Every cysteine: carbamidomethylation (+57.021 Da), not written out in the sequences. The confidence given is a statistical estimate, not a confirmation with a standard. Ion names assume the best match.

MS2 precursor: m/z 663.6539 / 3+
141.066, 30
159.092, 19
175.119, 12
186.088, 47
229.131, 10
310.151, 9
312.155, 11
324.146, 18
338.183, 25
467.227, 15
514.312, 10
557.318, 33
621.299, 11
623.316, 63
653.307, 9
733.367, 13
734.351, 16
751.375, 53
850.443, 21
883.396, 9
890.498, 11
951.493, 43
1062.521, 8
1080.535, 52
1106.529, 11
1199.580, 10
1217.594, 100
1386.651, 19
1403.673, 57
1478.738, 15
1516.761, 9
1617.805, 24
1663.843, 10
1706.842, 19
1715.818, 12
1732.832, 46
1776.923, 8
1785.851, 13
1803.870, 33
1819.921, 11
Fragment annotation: 175.119 = y1+, 338.183 = y2+, 467.227 = y3+, 623.316 = y5+, 751.375 = y6+, 850.443 = y7+, 951.493 = y8+, 1080.535 = y9+, 1217.594 = y10+, 1403.673 = y11+, 1516.761 = y12+, 1617.805 = y13+, 1732.832 = y14+, 1803.870 = y15+, 186.088 = b3+, 733.367 = y6-H2O+, 734.351 = y6-NH3+, 1062.521 = y9-H2O+, 1199.580 = y10-H2O+, 1386.651 = y11-NH3+, 1715.818 = y14-NH3+, 1785.851 = y15-H2O+, 324.146 = internal WH, 159.092 = W immonium
Assignment: GGAADTIWHETVQGVEYR - high
Modifications: none
Chemical formula: C87H129N25O29
Precursor error: +0.5 ppm
Backbone bonds with an ion: 14 of 17
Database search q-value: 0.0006
Taxon: Enterobacter cloacae

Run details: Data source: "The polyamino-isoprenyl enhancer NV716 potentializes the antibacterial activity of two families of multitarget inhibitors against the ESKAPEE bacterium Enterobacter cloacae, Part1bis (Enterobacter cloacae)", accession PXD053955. The sample originates from Enterobacter cloacae. Conditions of this sample: strain: ATCC 23355; material: cell lysate; extract: streptavidin enrichment of click-labelled proteins. The enzyme used for digestion was trypsin. Measured on Q Exactive Plus. These are deconvoluted peaks, so an ion of higher charge, the precursor included, can appear at its 1+ m/z.